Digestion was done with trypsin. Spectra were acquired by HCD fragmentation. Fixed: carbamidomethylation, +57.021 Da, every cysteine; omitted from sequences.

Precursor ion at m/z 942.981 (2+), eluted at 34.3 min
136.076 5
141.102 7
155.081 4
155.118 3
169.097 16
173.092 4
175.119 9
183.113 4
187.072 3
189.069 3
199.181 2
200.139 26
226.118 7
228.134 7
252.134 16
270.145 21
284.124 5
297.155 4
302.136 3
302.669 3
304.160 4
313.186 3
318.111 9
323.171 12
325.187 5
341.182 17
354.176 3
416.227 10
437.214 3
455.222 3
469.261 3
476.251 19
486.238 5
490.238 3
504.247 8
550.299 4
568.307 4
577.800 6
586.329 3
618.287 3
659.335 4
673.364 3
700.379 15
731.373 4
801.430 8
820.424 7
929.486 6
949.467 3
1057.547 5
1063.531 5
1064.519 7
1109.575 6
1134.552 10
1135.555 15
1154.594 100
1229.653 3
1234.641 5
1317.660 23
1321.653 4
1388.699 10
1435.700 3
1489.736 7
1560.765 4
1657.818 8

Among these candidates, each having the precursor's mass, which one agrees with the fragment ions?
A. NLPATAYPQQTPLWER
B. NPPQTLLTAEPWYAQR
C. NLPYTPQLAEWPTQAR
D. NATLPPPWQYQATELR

A - NLPATAYPQQTPLWER. The matched b and y ions number 19 for A, 5 for B, 5 for C and 2 for D.

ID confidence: secure, 99%
Interpreted peaks: 136.076 Imm-Y, 141.102 PA-28 internal, 155.081 AT-18 internal, 169.097 PA internal, 173.092 AT internal, 175.119 y1, 200.139 a2, 226.118 PQ internal, 228.134 b2, 252.134 PAT-18 internal, 270.145 PAT internal, 304.160 y2, 325.187 b3, 341.182 PATA internal, 354.176 PQQ internal, 455.222 PQQT internal, 490.238 y3, 504.247 PATAY internal, 550.299 b6-18, 568.307 b6, 577.800 y9^2, 659.335 y10^2, 700.379 y5, 731.373 b7, 801.430 y6, 820.424 y14-18^2, 929.486 y7, 1057.547 y8, 1154.594 y9, 1317.660 y10, 1388.699 y11, 1489.736 y12, 1560.765 y13, 1657.818 y14